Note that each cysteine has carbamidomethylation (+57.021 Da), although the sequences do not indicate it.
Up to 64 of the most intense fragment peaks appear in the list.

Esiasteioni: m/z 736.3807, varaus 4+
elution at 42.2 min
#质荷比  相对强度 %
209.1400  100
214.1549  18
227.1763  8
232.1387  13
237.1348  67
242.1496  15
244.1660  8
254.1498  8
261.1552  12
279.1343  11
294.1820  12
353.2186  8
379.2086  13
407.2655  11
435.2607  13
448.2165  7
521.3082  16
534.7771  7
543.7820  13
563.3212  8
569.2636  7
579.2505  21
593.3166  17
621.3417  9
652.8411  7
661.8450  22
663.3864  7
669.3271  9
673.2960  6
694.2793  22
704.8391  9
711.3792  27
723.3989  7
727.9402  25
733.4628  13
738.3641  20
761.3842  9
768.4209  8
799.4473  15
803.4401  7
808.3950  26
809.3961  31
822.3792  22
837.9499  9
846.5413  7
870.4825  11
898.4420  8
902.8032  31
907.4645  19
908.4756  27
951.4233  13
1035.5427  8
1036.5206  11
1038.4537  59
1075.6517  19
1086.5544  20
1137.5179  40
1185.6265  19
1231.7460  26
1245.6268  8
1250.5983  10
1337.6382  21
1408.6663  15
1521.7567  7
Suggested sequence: HVPDRAFLVASEVLASLVSEKDMSEGR (confidence 99%)
Modifications: none; Theoretical neutral mass: 2941.4968 Da; Mass error: -1.0 ppm; Share of listed intensity explained: 50%; Bond coverage: 14 of 26; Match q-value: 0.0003; Precursor neutral mass: 2941.494 Da; Order not fixed by the main ion series: H1-V2, P3-E12, S24-E25, G26-R27
Labelled peaks: a(2) at 209.1400, y(2) at 232.1387, b(2) at 237.1348, y(4) at 448.2165, y(10)²⁺ at 569.2636, y(5) at 579.2505, b(12)-H2O²⁺ at 652.8411, b(12)²⁺ at 661.8450, y(12)²⁺ at 669.3271, y(6) at 694.2793, y(13)²⁺ at 704.8391, b(13)²⁺ at 711.3792, y(14)²⁺ at 761.3842, b(15)²⁺ at 803.4401, y(7) at 822.3792, b(16)-H2O²⁺ at 837.9499, y(25)³⁺ at 902.8032, y(8) at 951.4233, y(9) at 1038.4537, y(10) at 1137.5179, y(11) at 1250.5983, y(12) at 1337.6382, y(13) at 1408.6663, y(14) at 1521.7567

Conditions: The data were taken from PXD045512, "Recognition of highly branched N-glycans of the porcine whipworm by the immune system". The sample was sourced from Trichuris suis. Proteins were cut into peptides with trypsin. Acquisition was done on Q Exactive.